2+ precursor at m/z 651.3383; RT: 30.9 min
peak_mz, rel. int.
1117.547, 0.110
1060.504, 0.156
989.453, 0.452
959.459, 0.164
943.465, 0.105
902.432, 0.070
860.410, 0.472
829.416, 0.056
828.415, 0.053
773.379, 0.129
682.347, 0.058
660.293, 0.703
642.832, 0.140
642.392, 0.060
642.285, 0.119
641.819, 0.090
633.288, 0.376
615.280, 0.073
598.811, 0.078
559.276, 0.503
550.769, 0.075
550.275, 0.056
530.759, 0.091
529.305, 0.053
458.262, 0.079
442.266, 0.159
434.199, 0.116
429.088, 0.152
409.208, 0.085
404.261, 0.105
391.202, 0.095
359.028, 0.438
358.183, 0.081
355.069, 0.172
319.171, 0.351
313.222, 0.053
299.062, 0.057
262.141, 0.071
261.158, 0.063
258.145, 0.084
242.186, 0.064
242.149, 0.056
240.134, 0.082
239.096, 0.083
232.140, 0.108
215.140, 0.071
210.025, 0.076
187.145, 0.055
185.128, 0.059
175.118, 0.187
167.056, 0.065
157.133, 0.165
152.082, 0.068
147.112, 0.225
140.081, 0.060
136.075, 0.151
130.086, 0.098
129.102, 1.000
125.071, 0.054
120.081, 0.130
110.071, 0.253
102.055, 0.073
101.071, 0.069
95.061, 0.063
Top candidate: ALKESLPEN[Deamidated]GSR [99%]
PTMs: deamidation on N9; Elemental formula: C54H92N16O21; Matched intensity: 42%; Bond coverage: 8 of 11; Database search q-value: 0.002; Measured neutral mass: 1300.662 Da; Residues whose order the peaks leave open: A1-L2, P7-E8, G10-S11
Labelled peaks: imm. E (102.055), a2 (157.133), y1 (175.118), b2 (185.128), internal KE-H2O (240.134), internal LK (242.186), internal KE (258.145), b3 (313.222), y3 (319.171), y4 (434.199), b4 (442.266), internal LKES (458.262), y10-H2O²⁺ (550.275), y10-NH3²⁺ (550.769), y10²⁺ (559.276), y6-H2O (642.285), y6 (660.293), y7 (773.379), y8 (860.410), y9 (989.453), y10 (1117.547)

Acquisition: Sample organism: Mus musculus. The sample: strain: C57BL/6; material: jejunum enterocytes. The protein sample was treated with trypsin for digestion. Ions fragmented via HCD.